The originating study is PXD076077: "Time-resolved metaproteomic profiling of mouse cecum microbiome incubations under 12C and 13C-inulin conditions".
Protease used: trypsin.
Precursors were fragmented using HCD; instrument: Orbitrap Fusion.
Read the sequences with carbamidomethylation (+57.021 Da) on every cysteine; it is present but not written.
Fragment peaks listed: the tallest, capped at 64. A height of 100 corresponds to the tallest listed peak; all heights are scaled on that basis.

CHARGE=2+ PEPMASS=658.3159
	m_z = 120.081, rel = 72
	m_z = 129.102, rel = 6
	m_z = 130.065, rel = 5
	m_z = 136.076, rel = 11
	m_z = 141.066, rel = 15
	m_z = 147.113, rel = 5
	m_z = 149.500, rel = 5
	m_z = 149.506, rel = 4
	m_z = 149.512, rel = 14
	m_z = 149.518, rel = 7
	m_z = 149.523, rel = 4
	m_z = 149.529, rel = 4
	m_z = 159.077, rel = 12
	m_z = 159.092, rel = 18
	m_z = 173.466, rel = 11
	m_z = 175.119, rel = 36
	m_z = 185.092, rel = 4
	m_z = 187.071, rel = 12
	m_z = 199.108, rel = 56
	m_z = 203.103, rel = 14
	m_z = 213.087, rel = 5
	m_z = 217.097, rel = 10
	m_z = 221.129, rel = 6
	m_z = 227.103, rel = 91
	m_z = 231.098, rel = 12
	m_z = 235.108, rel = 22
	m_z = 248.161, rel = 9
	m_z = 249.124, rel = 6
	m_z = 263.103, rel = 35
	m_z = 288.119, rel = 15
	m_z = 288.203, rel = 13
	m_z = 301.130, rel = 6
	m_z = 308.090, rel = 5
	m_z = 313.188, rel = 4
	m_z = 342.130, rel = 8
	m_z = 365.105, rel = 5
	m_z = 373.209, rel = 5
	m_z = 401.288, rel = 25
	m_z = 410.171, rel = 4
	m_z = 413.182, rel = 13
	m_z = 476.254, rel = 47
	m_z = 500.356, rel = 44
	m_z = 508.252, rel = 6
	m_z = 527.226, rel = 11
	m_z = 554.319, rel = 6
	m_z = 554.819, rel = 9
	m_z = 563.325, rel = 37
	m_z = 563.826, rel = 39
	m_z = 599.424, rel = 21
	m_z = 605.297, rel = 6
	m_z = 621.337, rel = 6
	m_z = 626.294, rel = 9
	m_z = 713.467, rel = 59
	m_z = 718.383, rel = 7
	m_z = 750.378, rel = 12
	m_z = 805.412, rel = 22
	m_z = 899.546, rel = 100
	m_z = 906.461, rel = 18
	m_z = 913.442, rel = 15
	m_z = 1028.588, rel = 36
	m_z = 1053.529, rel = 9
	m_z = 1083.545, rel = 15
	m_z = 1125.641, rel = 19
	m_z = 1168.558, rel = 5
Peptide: FDFTSLEPMTK - confident, 99%
Elemental formula: C60H90N12O19S
Calculated monoisotopic mass: 1314.6166 Da
Precursor mass error: +0.5 ppm
Matched intensity: 23%
Cleavages seen: 9 of 10
Precursor neutral mass: 1314.617 Da
Fragment matches: 147.113 y1+, 248.161 y2+, 476.254 y4+, 605.297 y5+, 718.383 y6+, 805.412 y7+, 906.461 y8+, 1053.529 y9+, 1168.558 y10+, 263.103 b2+, 410.171 b3+, 129.102 y1-H2O+, 235.108 a2+, 120.081 immonium F